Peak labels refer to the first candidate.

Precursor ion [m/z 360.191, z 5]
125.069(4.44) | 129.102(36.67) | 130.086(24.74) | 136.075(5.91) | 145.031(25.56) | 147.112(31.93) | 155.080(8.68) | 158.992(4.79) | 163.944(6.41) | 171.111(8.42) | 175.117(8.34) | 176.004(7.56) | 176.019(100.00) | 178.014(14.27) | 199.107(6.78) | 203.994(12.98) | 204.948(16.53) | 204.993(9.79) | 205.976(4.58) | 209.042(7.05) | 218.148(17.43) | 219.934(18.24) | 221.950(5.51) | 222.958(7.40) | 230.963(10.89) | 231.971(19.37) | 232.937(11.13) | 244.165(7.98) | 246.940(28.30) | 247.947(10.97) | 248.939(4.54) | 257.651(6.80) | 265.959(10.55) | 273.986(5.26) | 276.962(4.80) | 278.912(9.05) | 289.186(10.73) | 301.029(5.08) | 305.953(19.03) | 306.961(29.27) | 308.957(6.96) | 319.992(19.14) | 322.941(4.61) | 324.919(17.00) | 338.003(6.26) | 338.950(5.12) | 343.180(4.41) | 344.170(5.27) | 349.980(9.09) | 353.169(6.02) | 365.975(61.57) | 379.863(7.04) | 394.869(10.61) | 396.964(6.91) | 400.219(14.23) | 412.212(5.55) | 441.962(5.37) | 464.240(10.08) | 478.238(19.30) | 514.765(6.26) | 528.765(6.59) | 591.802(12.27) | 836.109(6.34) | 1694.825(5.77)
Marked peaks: 147.11 y1 +K | 218.15 y2 +A | 289.19 y3 +A | 257.65 y5^2 +PQ | 199.11 b2 +TP | 412.21 b5 +GVG | 528.77 b10^2 | 129.10 y1-H2O | 130.09 y1-NH3 | 400.22 y4-NH3 | 171.11 a2
Best match: TPGVGEHQLHINPQAAK, probability 0.90
Modifications: none
Molecular formula: C78H125N25O24
Explained intensity: 20%
Backbone bonds with an ion: 7 of 16
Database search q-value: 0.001
Neutral mass: 1795.919 Da
Order not shown by the fragments: T1-P2, G3-G5, E6-H10, I11-N12, P13-Q14

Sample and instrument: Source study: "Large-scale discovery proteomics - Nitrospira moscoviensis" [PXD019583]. The sample analysed here came from Nitrospira moscoviensis. Proteins were digested with trypsin. Acquisition instrument: Q Exactive.